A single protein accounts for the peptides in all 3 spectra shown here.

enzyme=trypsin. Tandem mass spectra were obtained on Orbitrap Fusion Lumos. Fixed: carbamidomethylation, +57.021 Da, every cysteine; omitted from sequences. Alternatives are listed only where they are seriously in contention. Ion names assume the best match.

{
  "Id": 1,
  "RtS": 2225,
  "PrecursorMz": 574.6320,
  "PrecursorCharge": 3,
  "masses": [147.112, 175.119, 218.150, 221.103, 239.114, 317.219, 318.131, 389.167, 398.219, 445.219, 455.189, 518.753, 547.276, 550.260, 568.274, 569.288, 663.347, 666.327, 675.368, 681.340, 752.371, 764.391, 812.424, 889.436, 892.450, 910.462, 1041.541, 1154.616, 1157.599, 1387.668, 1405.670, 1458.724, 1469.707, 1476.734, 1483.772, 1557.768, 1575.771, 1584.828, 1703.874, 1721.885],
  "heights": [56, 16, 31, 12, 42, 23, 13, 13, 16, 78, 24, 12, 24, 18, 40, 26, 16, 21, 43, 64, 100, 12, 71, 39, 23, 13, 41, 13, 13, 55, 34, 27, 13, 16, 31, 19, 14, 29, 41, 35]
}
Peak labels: 147.112 y1 +K | 218.150 y2 +A | 317.219 y3 +V | 547.276 y5 +DD | 675.368 y6 +K | 812.424 y7 +H | 1041.541 y9 +TQ | 1154.616 y10 +L | 1483.772 y13 +TDL | 1584.828 y14 +T | 239.114 b2 +HT | 455.189 b4 +TD | 568.274 b5 +L | 910.462 b8 +LTQ | 1405.670 b12 | 1575.771 b14 +VA | 221.103 b2-18 | 550.260 b5-18 | 663.347 b6-18 | 764.391 b7-18 | 892.450 b8-18 | 1157.599 b10-18 | 1387.668 b12-18 | 1557.768 b14-18 | 1721.885 parent | 318.131 internal TTD
What it could be:
  HTTDLLTQHKDDVAK (99%)

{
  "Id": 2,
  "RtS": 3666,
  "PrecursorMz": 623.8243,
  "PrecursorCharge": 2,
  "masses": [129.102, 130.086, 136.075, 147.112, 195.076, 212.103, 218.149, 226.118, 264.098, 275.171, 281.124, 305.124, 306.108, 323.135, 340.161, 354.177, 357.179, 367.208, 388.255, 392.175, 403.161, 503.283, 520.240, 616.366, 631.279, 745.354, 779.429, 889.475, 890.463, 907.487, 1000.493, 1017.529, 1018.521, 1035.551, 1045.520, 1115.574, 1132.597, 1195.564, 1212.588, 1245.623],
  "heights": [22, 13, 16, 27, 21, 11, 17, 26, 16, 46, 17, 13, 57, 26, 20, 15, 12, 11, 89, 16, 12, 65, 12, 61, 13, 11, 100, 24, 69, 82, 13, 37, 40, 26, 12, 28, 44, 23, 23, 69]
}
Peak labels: 147.112 y1 +K | 218.149 y2 +A | 275.171 y3 +G | 388.255 y4 +L | 503.283 y5 +D | 616.366 y6 +I | 779.429 y7 +Y | 907.487 y8 +Q | 1035.551 y9 +Q | 1132.597 y10 +P | 212.103 b2 +NP | 340.161 b3 +Q | 631.279 b5 +QY | 129.102 y1-18 | 130.086 y1-17 | 889.475 y8-18 | 890.463 y8-17 | 1017.529 y9-18 | 1018.521 y9-17 | 1115.574 y10-17 | 195.076 b2-17 | 323.135 b3-17 | 226.118 internal PQ | 354.177 internal PQQ | 357.179 internal DLGA | 520.240 internal QYID | 745.354 internal PQQYID | 136.075 imm(Y)
What it could be:
  NPQQYIDLGAK (99%)

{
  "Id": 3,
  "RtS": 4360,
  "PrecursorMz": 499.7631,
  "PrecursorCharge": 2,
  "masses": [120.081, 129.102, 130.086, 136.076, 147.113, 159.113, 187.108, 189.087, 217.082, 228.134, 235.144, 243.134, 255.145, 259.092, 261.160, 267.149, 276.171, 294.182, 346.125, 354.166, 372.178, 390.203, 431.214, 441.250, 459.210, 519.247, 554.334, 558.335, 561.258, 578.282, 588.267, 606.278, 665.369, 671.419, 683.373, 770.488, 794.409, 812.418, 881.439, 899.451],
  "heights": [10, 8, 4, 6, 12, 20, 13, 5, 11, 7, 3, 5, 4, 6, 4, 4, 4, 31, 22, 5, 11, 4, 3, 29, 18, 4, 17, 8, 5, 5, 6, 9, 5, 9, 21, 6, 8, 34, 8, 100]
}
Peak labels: 147.113 y1 +K | 294.182 y2 +F | 441.250 y3 +F | 554.334 y4 +L | 683.373 y5 +E | 812.418 y6 +E | 899.451 y7 +S | 187.108 b2 +VS | 129.102 y1-18 | 130.086 y1-17 | 276.171 y2-18 | 665.369 y5-18 | 794.409 y6-18 | 881.439 y7-18 | 159.113 a2 | 189.087 internal SE-28 | 217.082 internal SE | 243.134 internal EL | 259.092 internal EE | 261.160 internal LF | 346.125 internal SEE | 354.166 internal EEL-18 | 372.178 internal EEL | 390.203 internal ELF | 459.210 internal SEEL | 519.247 internal EELF | 120.081 imm(F)
What it could be:
  VSEELFFK (99%)

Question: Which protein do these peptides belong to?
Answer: AAA+ ATPase domain-containing protein (g.14265, A0A1B6FTN4, Cuerna arida).

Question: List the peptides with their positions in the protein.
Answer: NPQQYIDLGAK (37-47), VSEELFFK (339-346), HTTDLLTQHKDDVAK (417-431).

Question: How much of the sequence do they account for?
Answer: Covered: 34 of 503 residues = 7%.